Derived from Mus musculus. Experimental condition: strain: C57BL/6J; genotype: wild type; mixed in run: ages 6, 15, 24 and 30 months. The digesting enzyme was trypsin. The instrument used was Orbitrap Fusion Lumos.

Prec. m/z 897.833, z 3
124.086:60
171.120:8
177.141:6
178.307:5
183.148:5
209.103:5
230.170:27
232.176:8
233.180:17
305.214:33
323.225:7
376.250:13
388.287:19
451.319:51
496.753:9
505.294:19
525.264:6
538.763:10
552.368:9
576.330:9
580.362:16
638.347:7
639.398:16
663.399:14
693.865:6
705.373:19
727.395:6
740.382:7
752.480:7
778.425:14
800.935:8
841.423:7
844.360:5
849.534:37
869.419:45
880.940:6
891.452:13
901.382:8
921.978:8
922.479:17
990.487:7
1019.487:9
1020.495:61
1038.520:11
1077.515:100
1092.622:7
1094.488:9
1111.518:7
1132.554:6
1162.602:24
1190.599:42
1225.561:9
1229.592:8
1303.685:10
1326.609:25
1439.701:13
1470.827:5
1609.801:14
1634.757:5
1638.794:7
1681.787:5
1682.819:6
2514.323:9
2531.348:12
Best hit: [TMTpro]-AEAEWFK[TMTpro]ENEPLSTK[TMTpro] - high
PTMs: a TMTpro tag on the N-terminus, a TMTpro tag on K7 and a TMTpro tag on K15 | Elemental formula: C104[13C]21H194N22[15N]6O36 | Monoisotopic mass: 2690.4737 Da | Share of listed intensity explained: 28% | Precursor neutral mass: 2690.477 Da
Explained peaks:
m/z 305.214: cleaved tag
m/z 376.250: b_1
m/z 451.319: y_1
m/z 505.294: b_2
m/z 552.368: y_2
m/z 576.330: b_3
m/z 639.398: y_3
m/z 705.373: b_4
m/z 727.395: b_7-NH3²⁺
m/z 752.480: y_4
m/z 849.534: y_5
m/z 891.452: b_5
m/z 921.978: b_10²⁺
m/z 922.479: b_10²⁺ 13C
m/z 1038.520: b_6
m/z 1092.622: y_7
m/z 1470.827: b_7